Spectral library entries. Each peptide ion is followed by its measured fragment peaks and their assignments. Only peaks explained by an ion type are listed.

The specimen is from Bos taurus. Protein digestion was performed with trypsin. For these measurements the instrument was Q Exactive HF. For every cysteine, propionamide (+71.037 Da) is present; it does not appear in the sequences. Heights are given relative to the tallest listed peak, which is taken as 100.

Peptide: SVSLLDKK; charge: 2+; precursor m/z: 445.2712
72.081 10 V immonium
84.082 6 K-NH3 immonium
86.097 67 L/I immonium
129.102 15 y1-H2O
130.086 3 y1-NH3
147.113 9 y1
159.113 100 a2
173.128 12 internal SL-CO
187.108 27 b2
201.123 14 internal SL
244.129 4 internal DK
256.129 2 b3-H2O
274.140 5 b3
275.208 16 y2
352.221 9 y6++
369.213 2 b4-H2O
390.237 3 y3
401.756 2 y7++
429.234 5 internal SLLD
503.319 9 y4
616.406 3 y5
703.434 32 y6
Probability: 0.99

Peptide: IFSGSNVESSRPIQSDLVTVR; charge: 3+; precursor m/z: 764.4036
175.118 7 y1
233.164 36 a2
235.107 3 internal FS
261.158 13 b2
587.383 9 y5
729.406 12 y13++
758.403 3 parent-H2O+++
793.927 31 y14++
843.462 13 y15++
900.478 11 y16++
943.999 7 y17++
972.507 16 y18++
1007.014 5 y19-H2O++
1007.510 7 y19-NH3++
1016.025 100 y19++
1089.559 18 y20++
1127.643 4 y10
Probability: 0.99

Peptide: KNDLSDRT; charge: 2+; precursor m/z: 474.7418
74.061 7 T immonium
84.081 100 K-NH3 immonium
86.097 24 L/I immonium
101.107 13 a1
102.055 6 y1-H2O
276.166 9 y2
466.225 26 parent-NH3++
478.223 12 y4
591.311 10 y5
706.337 12 y6
820.380 33 y7
Probability: 0.99

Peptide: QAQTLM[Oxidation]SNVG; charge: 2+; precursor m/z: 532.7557
84.045 23 Q-NH3 immonium
86.097 100 L/I immonium
87.056 33 N immonium
101.071 71 a1
172.108 24 a2
175.106 79 y2
182.094 21 b2-H2O
183.077 48 b2-NH3
200.103 32 b2
301.151 31 internal AQT
310.151 22 b3-H2O
311.135 70 b3-NH3
328.162 37 b3
348.159 100 internal LM[Oxidation]S
349.117 32 internal M[Oxidation]SN
412.180 38 b4-NH3
429.206 25 b4
448.185 25 internal M[Oxidation]SNV
524.278 46 b5-H2O
525.274 28 b5-NH3
542.298 68 b5
671.317 45 b6-H2O
672.308 28 b6-NH3
689.329 41 b6
872.396 26 b8-H2O
Probability: 0.99